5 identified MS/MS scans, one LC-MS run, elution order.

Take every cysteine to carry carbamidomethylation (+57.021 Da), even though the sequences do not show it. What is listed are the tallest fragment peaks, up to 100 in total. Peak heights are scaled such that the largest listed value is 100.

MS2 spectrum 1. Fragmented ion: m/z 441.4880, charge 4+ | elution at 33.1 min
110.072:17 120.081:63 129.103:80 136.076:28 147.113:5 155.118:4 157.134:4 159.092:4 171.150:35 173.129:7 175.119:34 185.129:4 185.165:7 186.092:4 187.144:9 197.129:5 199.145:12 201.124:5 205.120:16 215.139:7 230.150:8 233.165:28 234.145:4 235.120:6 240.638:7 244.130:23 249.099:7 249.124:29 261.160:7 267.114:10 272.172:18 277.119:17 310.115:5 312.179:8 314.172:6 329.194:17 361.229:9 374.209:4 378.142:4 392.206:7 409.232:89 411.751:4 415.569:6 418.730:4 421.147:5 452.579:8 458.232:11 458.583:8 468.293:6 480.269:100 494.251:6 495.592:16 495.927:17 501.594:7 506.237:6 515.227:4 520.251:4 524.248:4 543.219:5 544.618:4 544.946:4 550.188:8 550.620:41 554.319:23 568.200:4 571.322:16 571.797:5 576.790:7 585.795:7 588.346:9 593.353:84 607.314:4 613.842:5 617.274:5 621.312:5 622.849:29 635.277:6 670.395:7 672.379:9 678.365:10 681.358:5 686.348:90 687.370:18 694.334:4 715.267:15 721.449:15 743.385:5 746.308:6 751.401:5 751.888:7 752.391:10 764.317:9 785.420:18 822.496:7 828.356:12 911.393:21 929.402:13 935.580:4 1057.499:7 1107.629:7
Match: IFEEHGDLTKIAPHR
Reliability: high
Identified fragments: {"imm(H)": 110.072, "imm(F)": 120.081, "IA-CO internal": 157.134, "y1": 175.119, "IA internal": 185.129, "LT-CO internal": 187.144, "LT-H2O internal": 197.129, "y3^2": 205.120, "LT internal": 215.139, "TK internal": 230.150, "a2": 233.165, "PH internal": 235.120, "y4^2": 240.638, "FE-CO internal": 249.124, "b2": 261.160, "FE internal": 277.119, "HGD internal": 310.115, "y2": 312.179, "y6^2": 361.229, "y3-NH3": 392.206, "y3": 409.232, "y7^2": 411.751, "y11^3": 415.569, "y12^3": 458.583, "y8^2": 468.293, "y4": 480.269, "y13^3": 501.594, "FEEH internal": 543.219, "y14^3": 550.620, "y10^2": 554.319, "b10-H2O^2": 576.790, "b10^2": 585.795, "y5": 593.353, "y11-H2O^2": 613.842, "y11^2": 622.849, "y12-H2O^2": 678.365, "y12^2": 687.370, "y6": 721.449, "y13-NH3^2": 743.385, "y13^2": 751.888, "y13^2+i": 752.391, "y7": 822.496, "b7": 828.356, "y8": 935.580, "y10": 1107.629}

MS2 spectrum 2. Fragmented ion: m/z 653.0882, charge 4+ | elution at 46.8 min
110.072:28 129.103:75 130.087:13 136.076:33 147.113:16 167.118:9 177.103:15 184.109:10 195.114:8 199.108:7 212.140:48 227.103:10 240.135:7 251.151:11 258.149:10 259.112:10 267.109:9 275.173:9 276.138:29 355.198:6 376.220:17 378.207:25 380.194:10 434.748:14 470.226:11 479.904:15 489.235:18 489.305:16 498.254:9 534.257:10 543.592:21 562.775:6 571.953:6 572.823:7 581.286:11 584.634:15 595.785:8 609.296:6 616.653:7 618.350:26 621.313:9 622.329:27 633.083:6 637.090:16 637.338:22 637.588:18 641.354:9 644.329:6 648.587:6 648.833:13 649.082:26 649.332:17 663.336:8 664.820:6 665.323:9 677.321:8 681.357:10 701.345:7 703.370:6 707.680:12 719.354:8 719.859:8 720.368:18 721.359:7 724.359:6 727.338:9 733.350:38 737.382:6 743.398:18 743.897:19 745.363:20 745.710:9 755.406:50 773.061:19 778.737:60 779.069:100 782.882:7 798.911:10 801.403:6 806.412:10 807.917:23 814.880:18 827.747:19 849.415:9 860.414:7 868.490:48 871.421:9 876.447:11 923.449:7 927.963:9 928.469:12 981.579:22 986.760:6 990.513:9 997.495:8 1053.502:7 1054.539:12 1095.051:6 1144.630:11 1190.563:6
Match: KM[+15.9949]PEKDLHEGFHYIIHELTQK
Reliability: high
Identified fragments: {"imm(H)": 110.072, "y1-H2O": 129.103, "y1-NH3": 130.087, "imm(Y)": 136.076, "y1": 147.113, "PE-CO internal": 199.108, "b2-CH4SO": 212.140, "PE internal": 227.103, "LH internal": 251.151, "y2-NH3": 258.149, "b2-NH3": 259.112, "HE internal": 267.109, "y2": 275.173, "b2": 276.138, "PEK internal": 355.198, "y3": 376.220, "y6^2": 378.207, "LHE internal": 380.194, "y7^2": 434.748, "PEKD internal": 470.226, "b12^3": 489.235, "y4": 489.305, "b8^2": 498.254, "b13^3": 543.592, "b9^2": 562.775, "y9^2": 572.823, "b14^3": 581.286, "y14^3": 584.634, "y5": 618.350, "y15^3": 622.329, "parent-CH4SO^4": 637.090, "parent-CH4SO^4+i": 637.338, "parent-CH4SO^4+2i": 637.588, "y10^2": 641.354, "parent-H2O^4": 648.587, "parent-NH3^4": 648.833, "parent-NH3^4+i": 649.082, "parent-NH3^4+2i": 649.332, "b11^2": 664.820, "b11^2+i": 665.323, "b6-CH4SO": 681.357, "y17^3": 703.370, "b17^3": 707.680, "PEKDLH internal": 720.368, "b6-H2O": 727.338, "b12^2": 733.350, "y12^2": 743.398, "y12^2+i": 743.897, "b6": 745.363, "y6": 755.406, "y19^3": 778.737, "y19^3+i": 779.069, "y13-H2O^2": 798.911, "y13^2": 807.917, "b13^2": 814.880, "y20^3": 827.747, "y7": 868.490, "b14^2": 871.421, "y14^2": 876.447, "b15^2": 927.963, "b15^2+i": 928.469, "y8": 981.579, "y16^2": 990.513, "y9": 1144.630}

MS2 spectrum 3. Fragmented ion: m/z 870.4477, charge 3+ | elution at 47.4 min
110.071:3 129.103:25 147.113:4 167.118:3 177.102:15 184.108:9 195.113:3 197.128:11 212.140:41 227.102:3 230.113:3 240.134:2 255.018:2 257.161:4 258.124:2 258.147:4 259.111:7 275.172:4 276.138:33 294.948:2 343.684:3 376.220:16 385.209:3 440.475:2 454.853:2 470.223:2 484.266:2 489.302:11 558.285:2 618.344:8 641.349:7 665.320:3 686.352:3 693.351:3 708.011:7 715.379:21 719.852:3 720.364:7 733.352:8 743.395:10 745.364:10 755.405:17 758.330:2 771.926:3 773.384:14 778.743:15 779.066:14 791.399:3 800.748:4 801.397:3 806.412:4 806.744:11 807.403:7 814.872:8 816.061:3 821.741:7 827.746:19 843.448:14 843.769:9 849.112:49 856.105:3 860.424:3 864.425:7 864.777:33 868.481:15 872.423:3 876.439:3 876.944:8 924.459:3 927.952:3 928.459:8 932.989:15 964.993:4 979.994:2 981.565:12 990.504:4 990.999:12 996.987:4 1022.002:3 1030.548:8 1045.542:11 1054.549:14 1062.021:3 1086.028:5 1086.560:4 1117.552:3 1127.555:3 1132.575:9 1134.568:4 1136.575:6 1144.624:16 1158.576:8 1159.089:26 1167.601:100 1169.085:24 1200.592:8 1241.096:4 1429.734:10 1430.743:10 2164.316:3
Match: KM[+15.9949]PEKDLHEGFHYIIHELTQK
Reliability: high
Identified fragments: {"imm(H)": 110.071, "y1-H2O": 129.103, "y1": 147.113, "b2-CH4SO": 212.140, "PE internal": 227.102, "TQ internal": 230.113, "y2-H2O": 257.161, "b2-H2O": 258.124, "y2-NH3": 258.147, "b2-NH3": 259.111, "y2": 275.172, "b2": 276.138, "y3": 376.220, "PEKD internal": 470.223, "y4": 489.302, "y5": 618.344, "y10^2": 641.349, "PEKDLH internal": 720.364, "b12^2": 733.352, "y12^2": 743.395, "b6": 745.364, "y6": 755.405, "b13^2": 814.872, "y20^3": 827.746, "parent-CH4SO^3": 849.112, "parent-H2O^3": 864.425, "parent-NH3^3": 864.777, "y7": 868.481, "y14^2": 876.439, "y15-NH3^2": 924.459, "b15^2": 927.952, "y15^2": 932.989, "y8": 981.565, "y16^2": 990.504, "y17-H2O^2": 1045.542, "y17^2": 1054.549, "b18^2": 1117.552, "y9": 1144.624, "y19-H2O^2": 1158.576, "b19-H2O^2": 1159.089, "y19^2": 1167.601, "y20^2": 1241.096}

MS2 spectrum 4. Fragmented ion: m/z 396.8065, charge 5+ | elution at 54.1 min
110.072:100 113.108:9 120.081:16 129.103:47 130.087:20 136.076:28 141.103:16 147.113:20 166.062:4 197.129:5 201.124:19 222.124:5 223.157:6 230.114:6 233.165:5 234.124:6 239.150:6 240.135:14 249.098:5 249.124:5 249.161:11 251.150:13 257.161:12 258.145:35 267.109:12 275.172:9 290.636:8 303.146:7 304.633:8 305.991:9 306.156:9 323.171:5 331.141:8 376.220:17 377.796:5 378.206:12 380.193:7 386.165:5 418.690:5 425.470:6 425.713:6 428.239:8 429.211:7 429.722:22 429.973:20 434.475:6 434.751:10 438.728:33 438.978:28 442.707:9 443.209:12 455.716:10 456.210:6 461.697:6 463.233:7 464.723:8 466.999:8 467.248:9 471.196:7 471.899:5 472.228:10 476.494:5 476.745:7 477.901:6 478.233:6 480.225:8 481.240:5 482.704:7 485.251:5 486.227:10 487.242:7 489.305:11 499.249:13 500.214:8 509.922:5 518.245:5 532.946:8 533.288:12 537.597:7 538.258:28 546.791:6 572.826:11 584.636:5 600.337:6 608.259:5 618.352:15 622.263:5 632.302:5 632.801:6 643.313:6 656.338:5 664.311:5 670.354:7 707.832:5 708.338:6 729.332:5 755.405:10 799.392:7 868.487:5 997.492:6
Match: DLHEGFHYIIHELTQK
Reliability: high
Identified fragments: {"imm(H)": 110.072, "imm(F)": 120.081, "y1-H2O": 129.103, "y1-NH3": 130.087, "imm(Y)": 136.076, "y1": 147.113, "a2": 201.124, "y2-H2O": 257.161, "y2-NH3": 258.145, "y2": 275.172, "y3": 376.220, "y6^2": 378.206, "LHE internal": 380.193, "b7^2": 418.690, "y7^2": 434.751, "HEGF internal": 471.196, "HELT internal": 481.240, "y4": 489.305, "b8^2": 500.214, "y9^2": 572.826, "y14^3": 584.636, "y5-H2O": 600.337, "y5": 618.352, "y6": 755.405, "y13-NH3^2": 799.392, "y7": 868.487}

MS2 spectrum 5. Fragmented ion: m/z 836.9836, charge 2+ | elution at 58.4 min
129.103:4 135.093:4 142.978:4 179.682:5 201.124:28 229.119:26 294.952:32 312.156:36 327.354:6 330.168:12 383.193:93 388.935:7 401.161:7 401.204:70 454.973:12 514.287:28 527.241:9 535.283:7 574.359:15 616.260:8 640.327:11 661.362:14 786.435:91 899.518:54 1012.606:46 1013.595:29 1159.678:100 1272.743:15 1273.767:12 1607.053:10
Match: N[+0.9840]ITAIFILPDEGKLK
Reliability: high
Identified fragments: {"y1-H2O": 129.103, "a2": 201.124, "b2": 229.119, "b3-H2O": 312.156, "b3": 330.168, "b4-H2O": 383.193, "b4": 401.204, "b5": 514.287, "y5": 574.359, "PDEGKL internal": 640.327, "b6": 661.362, "y7": 786.435, "y8": 899.518, "y9": 1012.606, "y10": 1159.678, "y11": 1272.743}

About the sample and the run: Species of origin: Homo sapiens. Enzyme used for proteolysis: trypsin. Method used for fragmentation: HCD.